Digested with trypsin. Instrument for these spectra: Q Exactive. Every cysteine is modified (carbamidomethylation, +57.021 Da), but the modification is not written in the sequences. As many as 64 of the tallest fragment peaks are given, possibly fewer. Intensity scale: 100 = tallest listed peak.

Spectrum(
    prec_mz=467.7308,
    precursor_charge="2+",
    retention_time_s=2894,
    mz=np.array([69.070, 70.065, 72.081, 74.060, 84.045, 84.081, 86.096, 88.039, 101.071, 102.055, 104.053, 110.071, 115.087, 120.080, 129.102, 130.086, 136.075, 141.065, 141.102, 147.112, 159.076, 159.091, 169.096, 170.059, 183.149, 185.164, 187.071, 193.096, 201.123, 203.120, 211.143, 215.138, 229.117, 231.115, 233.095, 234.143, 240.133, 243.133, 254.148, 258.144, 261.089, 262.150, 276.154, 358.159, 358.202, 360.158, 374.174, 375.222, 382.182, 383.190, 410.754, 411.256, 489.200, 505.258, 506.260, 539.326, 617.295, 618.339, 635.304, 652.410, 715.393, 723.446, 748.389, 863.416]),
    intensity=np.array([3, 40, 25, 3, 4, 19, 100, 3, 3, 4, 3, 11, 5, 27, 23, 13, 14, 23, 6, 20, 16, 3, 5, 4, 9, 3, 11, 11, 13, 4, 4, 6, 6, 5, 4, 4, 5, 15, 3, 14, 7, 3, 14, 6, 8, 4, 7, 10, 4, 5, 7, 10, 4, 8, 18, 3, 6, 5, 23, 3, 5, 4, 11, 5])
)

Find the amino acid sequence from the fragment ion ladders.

The neutral mass is 933.447 Da for the 2+ precursor at m/z 467.7308.

y ladder, read from the C-terminal end, beginning with water plus a proton (19.018):
y1 147.112: +128.094 = K
y2 276.154: +129.042 = E
y3 375.222: +99.068 = V
y4 506.260: +131.038 = M
y5 635.304: +129.044 = E
y6 748.389: +113.085 = L/I
y7 863.416: +115.027 = D
From the last y ion up to MH+: 71.04 = A

The matching sequence is ADIEMVEK, which has a calculated mass of 933.448 Da. Telling L from I takes more than these masses.

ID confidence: 99%
Fragment ions: immonium L/I = 86.096 | immonium V = 72.081 | y5 = 635.304 | y1-H2O = 129.102 | y1 = 147.112 | immonium K-NH3 = 84.081 | y4 = 506.260 | a2 = 159.076 | internal IE = 243.133 | y2 = 276.154 | y2-H2O = 258.144 | internal DI-CO = 201.123 | y1-NH3 = 130.086 | b2 = 187.071 | y6 = 748.389 | y3 = 375.222 | internal IEM = 374.174 | internal EM = 261.089 | internal DI = 229.117 | internal DIE = 358.159 | y5-H2O = 617.295 | internal IE-CO = 215.138 | y7 = 863.416 | internal MV = 231.115 | internal MV-CO = 203.120 | internal DIEM = 489.200 | immonium E = 102.055 | immonium E-H2O = 84.045 | internal EM-CO = 233.095 | internal EMV = 360.158 | immonium D = 88.039 | immonium M = 104.053